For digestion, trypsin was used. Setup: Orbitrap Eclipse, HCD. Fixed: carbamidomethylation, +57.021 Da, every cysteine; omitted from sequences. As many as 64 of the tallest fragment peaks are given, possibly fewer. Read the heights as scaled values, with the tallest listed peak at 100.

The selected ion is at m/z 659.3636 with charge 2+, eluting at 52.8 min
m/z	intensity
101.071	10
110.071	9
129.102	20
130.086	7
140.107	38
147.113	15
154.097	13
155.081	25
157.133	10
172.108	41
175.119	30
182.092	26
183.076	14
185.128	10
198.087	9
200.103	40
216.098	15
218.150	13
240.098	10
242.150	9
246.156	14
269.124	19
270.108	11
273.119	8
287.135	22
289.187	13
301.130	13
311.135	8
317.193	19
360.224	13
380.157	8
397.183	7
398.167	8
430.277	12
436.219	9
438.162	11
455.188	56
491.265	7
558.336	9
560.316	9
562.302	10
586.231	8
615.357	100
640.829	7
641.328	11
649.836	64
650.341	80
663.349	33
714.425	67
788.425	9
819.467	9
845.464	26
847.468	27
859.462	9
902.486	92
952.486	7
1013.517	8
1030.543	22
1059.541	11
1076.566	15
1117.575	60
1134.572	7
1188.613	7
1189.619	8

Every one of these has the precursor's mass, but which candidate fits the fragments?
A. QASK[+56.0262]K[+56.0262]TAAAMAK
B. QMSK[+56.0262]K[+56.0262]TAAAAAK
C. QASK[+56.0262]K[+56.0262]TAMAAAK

The answer is C. Matches among the b and y ions: 8 for A, 4 for B and 10 for C.

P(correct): 90%
Peaks accounted for: {"101.071": "a(1)", "129.102": "y(1)-H2O", "130.086": "y(1)-NH3", "147.113": "y(1)", "172.108": "a(2)", "182.092": "b(2)-H2O", "183.076": "b(2)-NH3", "200.103": "b(2)", "218.150": "y(2)", "269.124": "b(3)-H2O", "270.108": "b(3)-NH3", "287.135": "b(3)", "289.187": "y(3)", "360.224": "y(4)", "491.265": "y(5)", "562.302": "y(6)", "663.349": "y(7)", "847.468": "y(8)"}